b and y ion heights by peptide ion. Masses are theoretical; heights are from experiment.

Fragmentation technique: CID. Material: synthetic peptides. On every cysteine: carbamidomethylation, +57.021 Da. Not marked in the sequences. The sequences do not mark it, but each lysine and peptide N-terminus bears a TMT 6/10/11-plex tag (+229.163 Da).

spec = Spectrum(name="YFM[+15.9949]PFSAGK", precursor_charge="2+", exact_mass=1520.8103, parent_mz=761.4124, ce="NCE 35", mz_values=[376.276,393.234,418.247,433.297,504.334,540.302,591.366,687.337,738.435,784.390,835.488,931.459,982.523,1018.491,1089.528,1129.591,1146.549], intensity_values=[8,30,1,19,12,30,15,56,5,1,100,7,14,5,7,16,4], ion=["y1","b1","y6++","y2","y3","b2","y4","b3","y5","b4","y6","b5","y7","b6","b7","y8","b8"])

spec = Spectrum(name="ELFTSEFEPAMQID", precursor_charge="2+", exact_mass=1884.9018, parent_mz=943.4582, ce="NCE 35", mz_values=[359.213,375.187,472.297,506.228,619.365,674.318,720.413,803.360,807.445,1079.471,1083.556,1166.503,1212.599,1267.551,1380.688,1414.620,1511.729,1639.787], intensity_values=[3,4,1,3,5,62,5,12,5,1,21,3,100,1,5,1,10,1], ion=["b1","y3","b2","y4","b3","y6","b4","y7","b5","y9","b7","y10","b8","y11","b10","y12","b11","b12"])

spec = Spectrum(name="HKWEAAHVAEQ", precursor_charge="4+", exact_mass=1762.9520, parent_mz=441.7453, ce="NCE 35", mz_values=[147.076,304.194,347.156,363.182,370.887,455.787,473.275,496.954,520.308,539.968,583.283,591.345,659.875], intensity_values=[2,3,8,3,2,1,8,19,1,100,24,3,2], ion=["y1","b3+++","y3","y7++","b5+++","b3++","b8+++","b9+++","b4++","b10+++","y5","b6++","b7++"])

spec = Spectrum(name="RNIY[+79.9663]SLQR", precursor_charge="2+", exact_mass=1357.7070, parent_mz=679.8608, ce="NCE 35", mz_values=[303.178,373.665,386.271,416.262,428.718,472.234,487.229,500.314,503.294,528.776,592.805,613.398,746.323,856.428,859.407,943.460,973.450,1056.544,1184.603], intensity_values=[99,2,39,24,6,17,7,29,16,21,88,40,16,15,42,8,76,53,100], ion=["y2","y5++","b1","y3","b4++","b5++","y7++","b2","y4","b6++","b7++","b3","y5","b4","y6","b5","y7","b6","b7"])

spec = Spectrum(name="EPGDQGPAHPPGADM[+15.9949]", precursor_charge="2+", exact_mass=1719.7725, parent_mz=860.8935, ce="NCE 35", mz_values=[359.213,456.266,506.192,513.287,559.775,603.244,628.314,681.791,685.339,720.857,740.303,756.373,778.371,813.394,908.393,965.415,981.484,1093.473,1118.543,1215.596,1362.574], intensity_values=[13,2,6,2,1,78,38,4,2,6,4,6,40,4,2,2,7,6,100,3,16], ion=["b1","b2","y5","b3","b9++","y6","b4","y14++","b12++","b13++","y7","b5","b14++","b6","y9","y10","b8","y11","b9","b10","y14"])

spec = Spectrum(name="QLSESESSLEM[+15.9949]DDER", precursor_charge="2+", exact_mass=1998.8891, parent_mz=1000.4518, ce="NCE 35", mz_values=[304.162,358.229,419.188,471.313,681.251,687.387,903.462,990.494,1097.442,1190.610,1313.516,1319.653,1529.591,1581.715,1642.675,1696.742], intensity_values=[75,25,50,25,25,50,75,25,50,25,50,100,25,50,25,100], ion=["y2","b1","y3","b2","y5","b4","b6","b7","y9","b9","y11","b10","y13","b12","y14","b13"])

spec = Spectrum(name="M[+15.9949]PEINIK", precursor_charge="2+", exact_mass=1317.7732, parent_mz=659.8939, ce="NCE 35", mz_values=[376.276,377.206,474.258,603.403,716.487,942.582,943.512], intensity_values=[29,29,14,14,14,100,43], ion=["y1","b1","b2","y3","y4","y6","b6"])

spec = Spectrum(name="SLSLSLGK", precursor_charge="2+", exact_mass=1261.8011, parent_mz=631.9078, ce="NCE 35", mz_values=[317.202,376.276,430.286,433.297,517.318,546.381,633.413,717.434,746.497,830.518,833.529,887.540,946.613], intensity_values=[43,19,46,100,73,57,1,57,45,34,79,18,38], ion=["b1","y1","b2","y2","b3","y3","y4","b5","y5","b6","y6","b7","y7"])

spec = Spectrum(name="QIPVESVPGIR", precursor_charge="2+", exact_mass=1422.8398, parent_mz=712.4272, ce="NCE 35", mz_values=[358.229,442.277,471.313,541.346,628.378,667.434,757.420,796.477,856.489,883.509,953.541,982.577,1066.625,1136.651,1249.735], intensity_values=[48,14,52,2,22,4,3,15,3,7,100,16,21,1,4], ion=["b1","y4","b2","y5","y6","b4","y7","b5","y8","b6","y9","b7","y10","b9","b10"])

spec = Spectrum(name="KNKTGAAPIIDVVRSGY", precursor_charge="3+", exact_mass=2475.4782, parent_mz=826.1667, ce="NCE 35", mz_values=[482.236,529.868,580.392,581.304,587.428,608.903,630.851,644.421,680.373,701.471,728.466,785.008,795.400,841.550,888.514,899.064,908.484,945.536,948.598,998.132,1021.568,1118.620,1119.699,1159.777,1189.658,1260.695,1287.835,1317.716,1358.872,1418.764], intensity_values=[1,4,5,3,4,8,6,27,90,2,3,10,5,8,2,100,6,6,7,6,2,25,11,40,6,2,1,4,2,2], ion=["y4","b3++","b4++","y5","b1","b5++","y12++","b6++","y6","b2","b8++","b9++","y7","b10++","y15++","b11++","y8","y16++","b12++","b13++","y9","y10","b15++","b4","y11","y12","b6","y13","b7","y14"])

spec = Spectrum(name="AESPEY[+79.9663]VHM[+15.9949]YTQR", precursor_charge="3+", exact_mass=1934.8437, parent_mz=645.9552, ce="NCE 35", mz_values=[301.207,303.178,404.225,426.195,430.250,475.729,517.282,567.289,597.244,611.771,661.765,685.288,710.292,714.324,743.377,753.808,766.820,817.344,818.329,851.383,881.373,950.451,986.407,1085.475,1193.481,1222.534], intensity_values=[6,5,21,47,29,22,40,78,100,90,4,50,11,69,72,22,23,12,8,45,23,6,39,53,2,1], ion=["b1","y2","y3","y6++","b2","y7++","b3","y4","y8++","b8++","y9++","b9++","y10++","y5","b5","y11++","b10++","b11++","y12++","y6","b12++","y7","b6","b7","y8","b8"])

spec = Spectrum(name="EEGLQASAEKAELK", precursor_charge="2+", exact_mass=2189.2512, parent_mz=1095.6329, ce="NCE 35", mz_values=[359.213,376.276,488.255,489.360,545.277,618.402,623.892,658.361,667.408,689.440,702.927,751.417,786.419,786.935,852.009,857.457,907.999,916.530,944.489,1015.526,1046.697,1144.568,1175.740,1246.777,1333.809,1404.846,1501.826,1532.905,1572.863,1645.989,1701.906,1703.010,1814.990,1832.053], intensity_values=[15,19,36,37,16,17,3,29,12,22,8,11,66,31,100,38,51,59,16,13,66,38,19,25,56,31,26,11,18,3,19,53,19,8], ion=["b1","y1","b2","y2","b3","y3","y7++","b4","y8++","y4","y9++","b10++","b5","b11++","y12++","b6","b13++","y13++","b7","b8","y5","b9","y6","y7","y8","y9","b10","y10","b11","y11","b12","y12","b13","y13"])

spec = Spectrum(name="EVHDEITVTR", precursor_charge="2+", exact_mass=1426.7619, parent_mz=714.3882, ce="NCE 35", mz_values=[276.167,359.213,375.235,420.208,458.281,476.283,476.750,485.751,527.274,535.285,576.809,589.367,595.340,627.332,710.367,718.409,833.436,839.410,952.494,970.495,1053.541,1069.564,1152.610,1253.657], intensity_values=[4,100,4,54,81,15,23,8,15,4,8,73,54,12,4,77,50,58,31,100,12,69,12,19], ion=["y2","b1","y3","b5++","b2","y4","b6++","y8++","b7++","y9++","b8++","y5","b3","b9++","b4","y6","y7","b5","b6","y8","b7","y9","b8","b9"])

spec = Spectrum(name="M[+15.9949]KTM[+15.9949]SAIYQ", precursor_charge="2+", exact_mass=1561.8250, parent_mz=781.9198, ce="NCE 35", mz_values=[310.140,377.206,423.224,491.777,535.293,570.812,581.293,593.821,627.354,708.885,728.328,734.464,829.376,835.511,982.547,1069.579,1140.616,1186.634,1253.700,1416.763], intensity_values=[8,2,1,3,3,31,11,2,95,100,4,3,2,1,2,1,3,2,10,2], ion=["y2","b1","y3","b4++","b5++","b6++","y5","y8++","b7++","b8++","y6","b2","y7","b3","b4","b5","b6","y8","b7","b8"])